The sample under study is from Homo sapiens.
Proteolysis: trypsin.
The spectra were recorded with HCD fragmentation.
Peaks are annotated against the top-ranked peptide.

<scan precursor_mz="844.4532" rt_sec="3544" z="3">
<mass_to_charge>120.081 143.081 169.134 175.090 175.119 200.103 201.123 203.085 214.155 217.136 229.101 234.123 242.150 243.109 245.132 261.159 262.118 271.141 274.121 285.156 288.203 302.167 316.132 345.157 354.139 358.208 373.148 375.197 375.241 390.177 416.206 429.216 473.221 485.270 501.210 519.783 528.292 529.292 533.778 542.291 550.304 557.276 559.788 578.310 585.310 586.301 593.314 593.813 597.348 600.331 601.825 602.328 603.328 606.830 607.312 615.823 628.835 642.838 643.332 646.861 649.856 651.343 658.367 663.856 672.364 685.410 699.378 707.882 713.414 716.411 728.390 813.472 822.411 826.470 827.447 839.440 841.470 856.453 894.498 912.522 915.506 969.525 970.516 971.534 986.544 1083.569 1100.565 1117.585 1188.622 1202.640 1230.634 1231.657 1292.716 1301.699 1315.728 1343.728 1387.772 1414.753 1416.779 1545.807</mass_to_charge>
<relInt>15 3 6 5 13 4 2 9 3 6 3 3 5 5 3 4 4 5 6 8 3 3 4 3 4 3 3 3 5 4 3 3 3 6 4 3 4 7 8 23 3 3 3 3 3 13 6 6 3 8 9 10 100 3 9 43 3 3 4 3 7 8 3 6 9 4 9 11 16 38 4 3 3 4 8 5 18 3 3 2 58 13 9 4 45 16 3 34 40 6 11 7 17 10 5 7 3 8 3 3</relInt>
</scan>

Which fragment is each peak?
120.081: immonium F | 143.081: int(AA) | 175.090: int(AM-CO) | 175.119: y1+ | 200.103: int(AQ) | 201.123: int(SI) | 203.085: int(AM) | 214.155: int(LQ-CO) | 217.136: a2+ | 229.101: int(PM) | 234.123: int(NF-CO) | 242.150: int(LQ) | 243.109: int(QN) | 245.132: b2+ | 261.159: int(FL) | 262.118: int(NF) | 271.141: int(AAQ) | 274.121: int(AMA) | 288.203: y2+ | 302.167: y5++ | 316.132: int(PMS) | 345.157: int(AMAA) | 358.208: y3-NH3+ | 390.177: int(QNF) | 416.206: int(MQR) | 429.216: int(LPMS) | 485.270: b8++ | 529.292: b4+ | 533.778: b9-NH3++ | 542.291: b9++ | 585.310: y5-H2O+ | 586.301: y5-NH3+ | 600.331: b5+ | 603.328: y5+ | 607.312: b10-NH3++ | 615.823: b10++ | 642.838: y12-NH3++ | 663.856: b11-NH3++ | 672.364: b11++ | 699.378: y6-NH3+ | 707.882: b12++ | 713.414: b6+ | 716.411: y6+ | 813.472: a7+ | 826.470: y7-H2O+ | 827.447: y7-NH3+ | 841.470: b7+ | 915.506: y8+ | 969.525: b8+ | 986.544: y9+ | 1083.569: b9+ | 1100.565: y10-NH3+ | 1117.585: y10+ | 1188.622: y11+ | 1202.640: a10+ | 1230.634: b10+ | 1301.699: y12+ | 1315.728: a11+ | 1343.728: b11+ | 1414.753: b12+ | 1545.807: b13+

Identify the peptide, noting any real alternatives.
#1 LMQRALQQNFLAMAAQLPMSIR: very strong

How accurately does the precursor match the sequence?
That is an error of +1.7 ppm, since the calculated m/z is 844.4518.